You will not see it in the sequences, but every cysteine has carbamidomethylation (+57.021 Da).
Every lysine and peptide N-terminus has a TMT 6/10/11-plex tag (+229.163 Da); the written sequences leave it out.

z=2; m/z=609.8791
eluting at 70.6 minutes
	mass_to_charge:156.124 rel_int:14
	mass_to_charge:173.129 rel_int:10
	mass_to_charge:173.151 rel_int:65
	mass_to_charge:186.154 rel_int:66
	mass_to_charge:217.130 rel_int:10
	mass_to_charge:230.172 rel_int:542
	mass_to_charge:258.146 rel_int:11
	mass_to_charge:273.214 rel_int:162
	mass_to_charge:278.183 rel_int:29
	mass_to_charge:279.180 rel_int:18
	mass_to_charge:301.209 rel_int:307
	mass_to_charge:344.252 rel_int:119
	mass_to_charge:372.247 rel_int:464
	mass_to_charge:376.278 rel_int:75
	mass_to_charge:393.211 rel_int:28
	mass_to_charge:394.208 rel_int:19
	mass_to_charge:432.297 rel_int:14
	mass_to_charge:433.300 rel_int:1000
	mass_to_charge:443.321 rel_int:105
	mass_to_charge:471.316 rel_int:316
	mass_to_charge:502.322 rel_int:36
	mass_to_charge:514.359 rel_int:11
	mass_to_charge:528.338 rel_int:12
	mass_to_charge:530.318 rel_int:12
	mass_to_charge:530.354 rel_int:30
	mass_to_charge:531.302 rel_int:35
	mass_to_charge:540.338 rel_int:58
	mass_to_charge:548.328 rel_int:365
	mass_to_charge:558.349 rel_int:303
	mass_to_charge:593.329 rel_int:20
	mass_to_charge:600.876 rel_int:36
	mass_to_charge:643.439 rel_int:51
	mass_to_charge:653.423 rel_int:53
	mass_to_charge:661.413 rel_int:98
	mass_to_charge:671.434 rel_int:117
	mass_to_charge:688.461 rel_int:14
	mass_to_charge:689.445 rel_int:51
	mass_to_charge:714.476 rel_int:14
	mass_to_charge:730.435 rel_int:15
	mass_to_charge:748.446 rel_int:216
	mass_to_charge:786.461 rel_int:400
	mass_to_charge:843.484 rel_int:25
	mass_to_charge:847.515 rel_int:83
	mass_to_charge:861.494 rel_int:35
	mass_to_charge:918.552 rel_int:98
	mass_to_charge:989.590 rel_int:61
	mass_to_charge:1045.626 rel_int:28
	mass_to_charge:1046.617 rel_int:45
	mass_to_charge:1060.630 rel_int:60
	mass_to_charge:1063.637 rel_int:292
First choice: AAVSLN(+0.98)GK (very high)
Mass error: +4.2 ppm; Cleavages seen: 7 of 7; From protein: Citryl-CoA lyase (Dhaf_3086, B8G048); Taxon: Desulfitobacterium hafniense; Neutral mass: 1217.744 Da
Fragment assignments: intact tag 230.172; internal-AVS 258.146; a1 273.214; b1 301.209; a2 344.252; b2 372.247; y1 376.278; y2 433.300; a3 443.321; b3 471.316; y3-H2O 530.318; a4 530.354; y3-NH3 531.302; b4-H2O 540.338; y3 548.328; b4 558.349; precursor-H2O^2 600.876; a5 643.439; b5-H2O 653.423; y4 661.413; b5 671.434; y5-H2O 730.435; y5 748.446; b6 786.461; b7 843.484; y6 847.515; y7 918.552

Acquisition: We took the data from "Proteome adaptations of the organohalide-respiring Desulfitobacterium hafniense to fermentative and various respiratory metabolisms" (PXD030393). The sample originates from Desulfitobacterium hafniense DCB-2. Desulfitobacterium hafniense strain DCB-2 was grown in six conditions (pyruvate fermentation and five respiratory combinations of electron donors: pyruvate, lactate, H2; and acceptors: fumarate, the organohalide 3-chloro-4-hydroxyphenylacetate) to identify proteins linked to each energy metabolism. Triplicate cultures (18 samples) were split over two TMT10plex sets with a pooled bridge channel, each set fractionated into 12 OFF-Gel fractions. For digestion, trypsin was used. For these measurements the instrument was Orbitrap Fusion Lumos and fragmentation was done by HCD.